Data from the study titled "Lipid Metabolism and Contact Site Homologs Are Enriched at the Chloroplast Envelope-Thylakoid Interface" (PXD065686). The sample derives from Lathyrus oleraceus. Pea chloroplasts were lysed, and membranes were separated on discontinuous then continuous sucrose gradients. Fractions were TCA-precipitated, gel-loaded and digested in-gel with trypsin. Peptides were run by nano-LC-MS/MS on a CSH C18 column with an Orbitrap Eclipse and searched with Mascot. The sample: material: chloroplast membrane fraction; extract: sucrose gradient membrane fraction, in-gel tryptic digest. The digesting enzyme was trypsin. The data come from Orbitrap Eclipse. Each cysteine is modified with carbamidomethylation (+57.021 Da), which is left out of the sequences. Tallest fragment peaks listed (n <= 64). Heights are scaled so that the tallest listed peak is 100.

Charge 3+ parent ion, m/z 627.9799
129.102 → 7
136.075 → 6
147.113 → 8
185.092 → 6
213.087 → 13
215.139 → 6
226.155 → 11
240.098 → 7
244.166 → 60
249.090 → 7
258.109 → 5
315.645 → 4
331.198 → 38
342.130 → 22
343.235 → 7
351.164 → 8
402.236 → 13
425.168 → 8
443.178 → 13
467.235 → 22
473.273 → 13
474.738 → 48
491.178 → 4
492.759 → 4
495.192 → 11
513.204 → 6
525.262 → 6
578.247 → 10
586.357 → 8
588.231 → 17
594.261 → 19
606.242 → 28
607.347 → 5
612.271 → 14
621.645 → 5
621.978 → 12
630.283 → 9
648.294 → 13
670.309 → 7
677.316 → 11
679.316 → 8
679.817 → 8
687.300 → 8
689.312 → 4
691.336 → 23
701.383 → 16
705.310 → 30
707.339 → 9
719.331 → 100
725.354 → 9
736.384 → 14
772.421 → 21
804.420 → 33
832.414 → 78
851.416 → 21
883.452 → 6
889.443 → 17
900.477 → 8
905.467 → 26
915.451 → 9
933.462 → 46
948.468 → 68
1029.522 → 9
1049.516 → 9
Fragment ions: 147.113 y1, 331.198 y3, 402.236 y4, 473.273 y5, 586.357 y6, 701.383 y7, 772.421 y8, 900.477 y9, 1029.522 y10, 249.090 b2, 513.204 b4, 612.271 b5, 725.354 b6, 129.102 y1-H2O, 883.452 y9-NH3, 185.092 b2-CH4SO, 495.192 b4-H2O, 594.261 b5-H2O, 707.339 b6-H2O, 621.978 precursor-H2O 3+, 136.075 imm(Y)
Hits:
1. TM[+15.9949]YTVLQEQADIAAPSK (confidence 0.95)
Molecular formula: C81H132N20O29S; Precursor mass error: -0.6 ppm; Explained intensity: 23%; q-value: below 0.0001; Order taken from the database: T1-M2, Y3-T4, P15-S16